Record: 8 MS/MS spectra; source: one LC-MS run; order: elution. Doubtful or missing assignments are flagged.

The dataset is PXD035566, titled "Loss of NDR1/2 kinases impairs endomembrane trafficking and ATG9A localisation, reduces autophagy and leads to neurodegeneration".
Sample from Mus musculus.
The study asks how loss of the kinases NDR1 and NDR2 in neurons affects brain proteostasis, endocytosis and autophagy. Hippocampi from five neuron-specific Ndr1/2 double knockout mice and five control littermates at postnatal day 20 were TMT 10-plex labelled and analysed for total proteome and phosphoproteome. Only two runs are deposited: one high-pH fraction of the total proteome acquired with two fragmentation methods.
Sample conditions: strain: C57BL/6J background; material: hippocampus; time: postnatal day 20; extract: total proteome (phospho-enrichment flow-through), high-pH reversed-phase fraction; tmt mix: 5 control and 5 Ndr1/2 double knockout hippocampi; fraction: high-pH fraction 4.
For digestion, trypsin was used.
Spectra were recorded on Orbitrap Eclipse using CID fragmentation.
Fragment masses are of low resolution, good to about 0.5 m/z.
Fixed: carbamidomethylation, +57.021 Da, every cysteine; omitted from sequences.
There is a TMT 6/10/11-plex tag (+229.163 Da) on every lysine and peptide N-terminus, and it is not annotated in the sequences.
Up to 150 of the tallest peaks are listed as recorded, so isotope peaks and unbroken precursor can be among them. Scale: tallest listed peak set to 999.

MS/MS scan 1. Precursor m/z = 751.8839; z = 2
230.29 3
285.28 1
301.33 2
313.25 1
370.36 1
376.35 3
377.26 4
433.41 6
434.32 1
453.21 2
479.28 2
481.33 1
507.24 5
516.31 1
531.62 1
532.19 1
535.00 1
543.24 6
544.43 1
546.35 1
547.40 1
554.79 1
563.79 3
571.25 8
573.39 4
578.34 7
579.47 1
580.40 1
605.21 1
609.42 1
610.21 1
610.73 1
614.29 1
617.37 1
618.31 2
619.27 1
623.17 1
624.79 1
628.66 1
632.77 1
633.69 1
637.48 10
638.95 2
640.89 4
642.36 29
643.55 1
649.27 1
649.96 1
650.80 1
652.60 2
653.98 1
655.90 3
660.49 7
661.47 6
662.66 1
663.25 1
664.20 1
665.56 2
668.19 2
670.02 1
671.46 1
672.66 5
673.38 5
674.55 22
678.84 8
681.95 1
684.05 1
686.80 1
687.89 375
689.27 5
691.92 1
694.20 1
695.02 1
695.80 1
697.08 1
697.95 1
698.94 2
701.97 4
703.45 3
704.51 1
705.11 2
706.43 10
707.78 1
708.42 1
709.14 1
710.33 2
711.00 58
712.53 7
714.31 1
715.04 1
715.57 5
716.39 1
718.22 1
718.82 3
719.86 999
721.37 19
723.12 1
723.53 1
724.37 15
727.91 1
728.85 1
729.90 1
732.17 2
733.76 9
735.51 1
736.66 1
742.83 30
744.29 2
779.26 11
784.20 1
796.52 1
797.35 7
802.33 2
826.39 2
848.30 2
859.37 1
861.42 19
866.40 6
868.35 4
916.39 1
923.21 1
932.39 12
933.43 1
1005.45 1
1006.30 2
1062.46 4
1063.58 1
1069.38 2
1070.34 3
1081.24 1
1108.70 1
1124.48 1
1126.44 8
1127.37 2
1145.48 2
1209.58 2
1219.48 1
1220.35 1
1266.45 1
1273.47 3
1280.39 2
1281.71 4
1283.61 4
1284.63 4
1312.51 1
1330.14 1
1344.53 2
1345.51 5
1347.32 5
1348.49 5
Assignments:
642.36 → b4
643.55 → b4 13C
742.83 → p-H2O(2+)
Putative IDs:
1. M[Oxidation]GHAHSGM[Oxidation]GK (0.90)
PTMs: oxidation on M1 and oxidation on M8; Chemical formula: C56[13C]8H105N17[15N]2O18S2; Theoretical neutral mass: 1501.7535 Da; Mass error: -0.2 ppm; Explained intensity: 3%; Protein's organism: Mus musculus

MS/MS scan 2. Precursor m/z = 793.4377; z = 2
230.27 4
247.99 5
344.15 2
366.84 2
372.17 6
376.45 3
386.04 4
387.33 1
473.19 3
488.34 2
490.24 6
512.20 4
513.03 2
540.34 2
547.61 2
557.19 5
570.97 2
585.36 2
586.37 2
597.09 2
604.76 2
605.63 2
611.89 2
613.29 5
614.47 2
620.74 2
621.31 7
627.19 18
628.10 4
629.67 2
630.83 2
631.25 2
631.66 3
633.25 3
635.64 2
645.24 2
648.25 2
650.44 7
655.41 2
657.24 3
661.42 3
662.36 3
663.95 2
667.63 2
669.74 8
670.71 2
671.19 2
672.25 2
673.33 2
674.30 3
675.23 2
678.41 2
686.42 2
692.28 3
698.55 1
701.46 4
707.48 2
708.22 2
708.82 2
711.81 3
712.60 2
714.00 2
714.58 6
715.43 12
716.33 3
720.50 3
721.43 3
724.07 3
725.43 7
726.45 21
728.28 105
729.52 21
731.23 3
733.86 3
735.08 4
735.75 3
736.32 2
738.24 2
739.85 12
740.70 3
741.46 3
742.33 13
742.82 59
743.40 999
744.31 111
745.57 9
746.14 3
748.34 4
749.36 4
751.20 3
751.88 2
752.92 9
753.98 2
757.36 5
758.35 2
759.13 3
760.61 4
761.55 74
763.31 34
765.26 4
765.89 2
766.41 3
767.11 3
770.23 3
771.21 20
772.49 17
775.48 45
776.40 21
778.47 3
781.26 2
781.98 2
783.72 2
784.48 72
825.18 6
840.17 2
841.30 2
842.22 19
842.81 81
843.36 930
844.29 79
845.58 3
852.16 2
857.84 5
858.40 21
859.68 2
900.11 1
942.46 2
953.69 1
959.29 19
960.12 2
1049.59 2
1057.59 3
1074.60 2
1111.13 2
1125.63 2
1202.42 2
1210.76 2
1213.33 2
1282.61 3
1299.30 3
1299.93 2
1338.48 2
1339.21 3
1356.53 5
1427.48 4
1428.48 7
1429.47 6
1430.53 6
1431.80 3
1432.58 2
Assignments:
726.45 → y4-NH3
728.28 → b5
743.40 → y4
744.31 → y4 13C
784.48 → p-H2O(2+)
843.36 → b6
844.29 → b6 13C
858.40 → y5
Putative IDs:
1. GPQTDDPRNK (0.60)

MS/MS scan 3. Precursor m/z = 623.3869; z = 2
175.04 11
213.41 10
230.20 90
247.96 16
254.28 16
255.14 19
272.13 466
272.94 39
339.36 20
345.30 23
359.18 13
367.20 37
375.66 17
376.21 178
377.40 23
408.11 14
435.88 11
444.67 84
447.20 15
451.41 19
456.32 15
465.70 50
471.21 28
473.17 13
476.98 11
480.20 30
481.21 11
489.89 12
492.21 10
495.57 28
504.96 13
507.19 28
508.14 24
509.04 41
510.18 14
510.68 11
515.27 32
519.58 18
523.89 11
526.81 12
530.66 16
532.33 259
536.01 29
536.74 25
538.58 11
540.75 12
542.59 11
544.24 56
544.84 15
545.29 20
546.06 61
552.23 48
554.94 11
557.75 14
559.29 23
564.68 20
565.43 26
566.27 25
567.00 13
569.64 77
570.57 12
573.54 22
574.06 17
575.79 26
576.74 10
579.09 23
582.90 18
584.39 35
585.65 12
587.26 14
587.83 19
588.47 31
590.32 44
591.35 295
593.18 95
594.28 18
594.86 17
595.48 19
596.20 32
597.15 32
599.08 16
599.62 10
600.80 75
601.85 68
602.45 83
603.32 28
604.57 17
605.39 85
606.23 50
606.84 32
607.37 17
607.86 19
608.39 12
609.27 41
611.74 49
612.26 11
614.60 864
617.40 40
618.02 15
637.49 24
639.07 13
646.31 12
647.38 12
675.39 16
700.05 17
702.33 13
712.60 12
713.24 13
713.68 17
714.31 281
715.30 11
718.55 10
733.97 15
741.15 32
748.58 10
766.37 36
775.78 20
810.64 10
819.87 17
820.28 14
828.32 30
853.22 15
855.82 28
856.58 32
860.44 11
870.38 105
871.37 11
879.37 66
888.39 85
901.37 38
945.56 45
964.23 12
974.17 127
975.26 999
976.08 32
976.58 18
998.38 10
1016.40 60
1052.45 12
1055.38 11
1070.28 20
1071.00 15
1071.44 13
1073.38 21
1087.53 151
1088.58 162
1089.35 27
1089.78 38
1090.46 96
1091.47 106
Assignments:
376.21 → y1
377.40 → y1 13C
444.67 → y5(2+)
471.21 → b3
515.27 → y2-NH3
532.33 → y2
614.60 → p-H2O(2+)
714.31 → b5
715.30 → b5 13C
870.38 → b6
871.37 → b6 13C
888.39 → y5
945.56 → y6
Putative IDs:
1. AGLQDRK (0.95)
PTMs: only the fixed ones; Chemical formula: C48[13C]8H98N14[15N]2O15; Theoretical neutral mass: 1244.7607 Da; Mass error: -1.1 ppm; Explained intensity: 26%; Protein's organism: Mus musculus

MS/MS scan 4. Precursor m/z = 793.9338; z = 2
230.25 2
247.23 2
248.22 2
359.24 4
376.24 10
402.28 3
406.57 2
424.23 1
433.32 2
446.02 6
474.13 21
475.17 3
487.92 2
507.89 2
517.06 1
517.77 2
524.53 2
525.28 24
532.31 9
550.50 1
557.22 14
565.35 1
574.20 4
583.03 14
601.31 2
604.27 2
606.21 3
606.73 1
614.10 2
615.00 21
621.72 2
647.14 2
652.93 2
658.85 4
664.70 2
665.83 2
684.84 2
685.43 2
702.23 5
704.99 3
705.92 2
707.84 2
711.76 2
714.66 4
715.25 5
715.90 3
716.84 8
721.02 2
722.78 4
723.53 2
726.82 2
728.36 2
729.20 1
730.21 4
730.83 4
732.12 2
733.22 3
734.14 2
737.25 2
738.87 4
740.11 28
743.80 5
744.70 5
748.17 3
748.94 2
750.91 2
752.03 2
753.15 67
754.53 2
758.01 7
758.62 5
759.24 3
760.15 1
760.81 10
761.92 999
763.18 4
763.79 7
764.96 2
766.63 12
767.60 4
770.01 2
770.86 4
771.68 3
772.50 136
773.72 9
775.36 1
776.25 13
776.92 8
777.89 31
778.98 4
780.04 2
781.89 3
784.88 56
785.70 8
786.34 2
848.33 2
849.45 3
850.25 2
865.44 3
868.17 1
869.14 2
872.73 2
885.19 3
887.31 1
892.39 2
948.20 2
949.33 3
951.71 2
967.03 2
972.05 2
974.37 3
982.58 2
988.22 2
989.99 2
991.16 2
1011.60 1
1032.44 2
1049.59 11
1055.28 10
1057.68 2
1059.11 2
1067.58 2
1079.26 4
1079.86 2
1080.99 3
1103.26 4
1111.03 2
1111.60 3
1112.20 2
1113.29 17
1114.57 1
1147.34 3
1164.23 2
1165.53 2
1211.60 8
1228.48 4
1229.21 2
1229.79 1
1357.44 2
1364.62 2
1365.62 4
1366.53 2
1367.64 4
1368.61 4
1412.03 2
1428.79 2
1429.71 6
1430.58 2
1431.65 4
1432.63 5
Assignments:
474.13 → b2
475.17 → b2 13C
615.00 → y8(2+)
784.88 → p-H2O(2+)
Putative IDs:
1. EDM[Oxidation]TYAVRK (0.90)
PTMs: oxidation on M3; Chemical formula: C63[13C]8H117N15[15N]2O21S; Theoretical neutral mass: 1585.8540 Da; Mass error: -0.6 ppm; Explained intensity: 5%; Protein's organism: Mus musculus

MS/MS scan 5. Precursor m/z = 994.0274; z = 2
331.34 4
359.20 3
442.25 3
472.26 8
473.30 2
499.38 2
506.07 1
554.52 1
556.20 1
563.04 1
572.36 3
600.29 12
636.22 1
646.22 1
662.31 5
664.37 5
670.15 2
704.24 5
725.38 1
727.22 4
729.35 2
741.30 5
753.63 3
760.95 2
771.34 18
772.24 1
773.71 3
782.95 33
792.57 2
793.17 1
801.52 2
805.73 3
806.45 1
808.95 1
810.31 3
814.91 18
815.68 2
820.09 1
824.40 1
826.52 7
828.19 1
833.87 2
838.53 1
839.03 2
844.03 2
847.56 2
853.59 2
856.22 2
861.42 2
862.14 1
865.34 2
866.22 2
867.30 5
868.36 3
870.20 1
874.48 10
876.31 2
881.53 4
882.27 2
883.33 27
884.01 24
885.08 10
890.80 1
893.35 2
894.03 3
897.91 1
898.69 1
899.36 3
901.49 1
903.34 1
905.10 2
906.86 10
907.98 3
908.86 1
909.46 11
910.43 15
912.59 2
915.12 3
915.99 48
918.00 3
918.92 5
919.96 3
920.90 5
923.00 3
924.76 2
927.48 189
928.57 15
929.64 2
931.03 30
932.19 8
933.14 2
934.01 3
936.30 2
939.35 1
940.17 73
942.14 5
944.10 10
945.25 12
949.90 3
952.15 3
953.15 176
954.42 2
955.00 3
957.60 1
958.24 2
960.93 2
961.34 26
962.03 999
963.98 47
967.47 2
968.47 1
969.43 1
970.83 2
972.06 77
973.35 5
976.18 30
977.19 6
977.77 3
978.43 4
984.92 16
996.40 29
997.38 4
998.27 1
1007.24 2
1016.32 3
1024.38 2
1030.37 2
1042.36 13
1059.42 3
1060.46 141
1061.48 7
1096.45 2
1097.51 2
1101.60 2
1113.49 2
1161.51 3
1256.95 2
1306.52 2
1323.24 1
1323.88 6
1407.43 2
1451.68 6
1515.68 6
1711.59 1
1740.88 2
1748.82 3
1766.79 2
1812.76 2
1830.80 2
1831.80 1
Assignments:
927.48 → y8
928.57 → y8 13C
1060.46 → b8
1061.48 → b8 13C
Putative IDs:
1. EM[Oxidation]GTPLADTPTRPVTR (0.90)
PTMs: oxidation on M2; Chemical formula: C81[13C]4H144N23[15N]O28S; Theoretical neutral mass: 1986.0407 Da; Mass error: -0.2 ppm; Explained intensity: 14%; Protein's organism: Mus musculus

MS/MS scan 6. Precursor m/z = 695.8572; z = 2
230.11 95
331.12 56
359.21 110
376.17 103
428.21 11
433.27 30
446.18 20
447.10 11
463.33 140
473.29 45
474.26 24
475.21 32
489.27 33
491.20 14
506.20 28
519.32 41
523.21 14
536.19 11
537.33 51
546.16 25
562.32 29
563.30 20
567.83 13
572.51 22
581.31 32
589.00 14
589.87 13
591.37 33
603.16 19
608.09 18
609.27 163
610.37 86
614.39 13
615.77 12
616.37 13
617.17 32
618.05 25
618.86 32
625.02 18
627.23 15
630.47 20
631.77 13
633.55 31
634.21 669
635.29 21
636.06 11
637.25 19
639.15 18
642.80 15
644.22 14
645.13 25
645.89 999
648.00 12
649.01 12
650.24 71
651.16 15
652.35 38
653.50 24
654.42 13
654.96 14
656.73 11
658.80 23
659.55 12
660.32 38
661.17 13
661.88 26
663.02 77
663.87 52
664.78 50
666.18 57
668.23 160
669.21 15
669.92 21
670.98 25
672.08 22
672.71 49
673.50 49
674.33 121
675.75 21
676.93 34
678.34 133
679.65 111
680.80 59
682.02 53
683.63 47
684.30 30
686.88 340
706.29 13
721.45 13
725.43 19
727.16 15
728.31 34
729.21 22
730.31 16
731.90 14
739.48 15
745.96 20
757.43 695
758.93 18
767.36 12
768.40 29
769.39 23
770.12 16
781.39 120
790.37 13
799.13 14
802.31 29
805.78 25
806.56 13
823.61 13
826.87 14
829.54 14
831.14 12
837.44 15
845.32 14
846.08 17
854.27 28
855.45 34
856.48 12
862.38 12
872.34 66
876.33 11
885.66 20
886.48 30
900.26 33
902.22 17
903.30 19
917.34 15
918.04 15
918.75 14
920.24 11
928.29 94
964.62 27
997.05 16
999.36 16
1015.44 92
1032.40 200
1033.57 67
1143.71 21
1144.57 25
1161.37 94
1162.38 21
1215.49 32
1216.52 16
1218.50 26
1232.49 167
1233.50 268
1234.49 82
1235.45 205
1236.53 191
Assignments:
331.12 → a1
359.21 → b1
376.17 → y1
463.33 → y2
519.32 → b2
610.37 → y3
634.21 → b3
635.29 → b3 13C
686.88 → p-H2O(2+)
757.43 → y4
781.39 → b4
855.45 → y5-NH3
856.48 → y5-NH3 13C
928.29 → b5
1015.44 → b6
1032.40 → y6
1033.57 → y6 13C
Putative IDs:
1. ECDFFSK (0.99)
PTMs: only the fixed ones; Chemical formula: C57[13C]8H97N11[15N]2O18S; Theoretical neutral mass: 1389.7004 Da; Mass error: -0.4 ppm; Explained intensity: 34%; Protein's organism: Mus musculus

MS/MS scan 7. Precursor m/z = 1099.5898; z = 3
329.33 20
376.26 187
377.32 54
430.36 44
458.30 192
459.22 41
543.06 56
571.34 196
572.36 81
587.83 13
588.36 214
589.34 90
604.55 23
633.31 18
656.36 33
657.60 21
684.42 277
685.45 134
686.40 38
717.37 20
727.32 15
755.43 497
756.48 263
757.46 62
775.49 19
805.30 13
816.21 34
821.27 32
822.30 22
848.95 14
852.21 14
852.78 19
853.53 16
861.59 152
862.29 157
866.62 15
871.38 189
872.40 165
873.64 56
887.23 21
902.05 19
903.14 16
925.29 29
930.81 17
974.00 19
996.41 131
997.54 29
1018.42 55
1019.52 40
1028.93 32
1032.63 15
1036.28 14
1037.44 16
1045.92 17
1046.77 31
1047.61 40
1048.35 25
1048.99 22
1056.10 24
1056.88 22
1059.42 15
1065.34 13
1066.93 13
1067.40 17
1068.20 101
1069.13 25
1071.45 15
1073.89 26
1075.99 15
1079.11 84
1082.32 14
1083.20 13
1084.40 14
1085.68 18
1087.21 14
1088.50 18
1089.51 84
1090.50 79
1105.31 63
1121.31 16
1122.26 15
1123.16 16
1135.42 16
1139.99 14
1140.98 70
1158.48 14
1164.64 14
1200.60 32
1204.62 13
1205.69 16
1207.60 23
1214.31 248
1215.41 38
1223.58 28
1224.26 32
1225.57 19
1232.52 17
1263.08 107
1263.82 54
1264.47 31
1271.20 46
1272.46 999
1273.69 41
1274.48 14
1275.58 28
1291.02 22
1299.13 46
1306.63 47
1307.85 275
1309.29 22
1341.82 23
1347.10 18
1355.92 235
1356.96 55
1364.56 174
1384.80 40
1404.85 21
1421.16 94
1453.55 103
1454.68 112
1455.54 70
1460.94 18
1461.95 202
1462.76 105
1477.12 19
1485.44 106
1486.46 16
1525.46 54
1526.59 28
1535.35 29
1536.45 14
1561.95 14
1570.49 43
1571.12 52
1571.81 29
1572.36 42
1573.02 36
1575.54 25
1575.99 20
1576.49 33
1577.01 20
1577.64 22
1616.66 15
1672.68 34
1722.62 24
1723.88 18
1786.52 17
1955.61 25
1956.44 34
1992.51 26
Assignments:
376.26 → y1
377.32 → y1 13C
430.36 → a2
458.30 → b2
459.22 → b2 13C
571.34 → b3
572.36 → b3 13C
588.36 → y3
589.34 → y3 13C
684.42 → b4
685.45 → b4 13C
717.37 → y4
755.43 → b5
756.48 → b5 13C
861.59 → y13(2+)
871.38 → y6
996.41 → y16(2+)
1018.42 → y7
1019.52 → y7 13C
1089.51 → y8 or y18(2+)
1207.60 → b10
1263.08 → y22-NH3(2+) or y22-H2O(2+)
Putative IDs:
1. VEILAPPNGSVPGDRITFDAFPGEPDK (0.99)
PTMs: only the fixed ones; Chemical formula: C144[13C]8H236N34[15N]2O45; Theoretical neutral mass: 3295.7494 Da; Mass error: -0.6 ppm; Explained intensity: 33%; Protein's organism: Mus musculus

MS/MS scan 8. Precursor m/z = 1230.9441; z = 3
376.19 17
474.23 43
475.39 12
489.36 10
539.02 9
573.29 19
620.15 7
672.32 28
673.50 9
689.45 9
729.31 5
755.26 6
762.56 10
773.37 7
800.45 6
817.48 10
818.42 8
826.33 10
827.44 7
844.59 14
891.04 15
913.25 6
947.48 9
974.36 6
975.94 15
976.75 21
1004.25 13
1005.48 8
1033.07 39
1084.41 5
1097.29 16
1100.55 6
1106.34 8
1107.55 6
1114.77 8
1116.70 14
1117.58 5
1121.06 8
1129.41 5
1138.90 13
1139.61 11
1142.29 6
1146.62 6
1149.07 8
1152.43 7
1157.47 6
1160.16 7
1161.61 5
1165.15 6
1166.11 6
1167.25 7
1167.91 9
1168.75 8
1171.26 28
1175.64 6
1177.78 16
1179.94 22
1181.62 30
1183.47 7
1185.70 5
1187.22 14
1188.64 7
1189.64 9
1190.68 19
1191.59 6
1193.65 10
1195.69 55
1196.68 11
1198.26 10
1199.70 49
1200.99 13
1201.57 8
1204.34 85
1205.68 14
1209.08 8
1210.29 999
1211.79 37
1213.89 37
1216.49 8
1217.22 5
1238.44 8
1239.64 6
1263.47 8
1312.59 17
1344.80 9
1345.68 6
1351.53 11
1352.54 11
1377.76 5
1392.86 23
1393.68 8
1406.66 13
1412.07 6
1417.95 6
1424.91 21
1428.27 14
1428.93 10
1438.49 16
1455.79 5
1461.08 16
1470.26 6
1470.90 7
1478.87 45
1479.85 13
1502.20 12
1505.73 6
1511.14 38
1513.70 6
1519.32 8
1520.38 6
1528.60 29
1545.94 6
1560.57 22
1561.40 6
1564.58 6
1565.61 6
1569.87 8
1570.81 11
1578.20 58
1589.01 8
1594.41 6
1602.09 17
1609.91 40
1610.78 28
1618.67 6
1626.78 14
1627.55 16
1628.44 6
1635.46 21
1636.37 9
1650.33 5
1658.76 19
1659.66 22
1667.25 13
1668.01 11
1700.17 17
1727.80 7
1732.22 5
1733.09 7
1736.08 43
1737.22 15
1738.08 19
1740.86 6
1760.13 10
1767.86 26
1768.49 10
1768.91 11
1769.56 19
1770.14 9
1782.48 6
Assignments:
474.23 → b2
475.39 → b2 13C
672.32 → b4
673.50 → b4 13C
Putative IDs:
1. EDVVTACYALM[Oxidation]ELGIQECTRCEQSLLK (0.90)
PTMs: oxidation on M11; Chemical formula: C150[13C]8H262N38[15N]2O52S4; Theoretical neutral mass: 3689.8179 Da; Mass error: -2.0 ppm; Explained intensity: 3%; Protein's organism: Mus musculus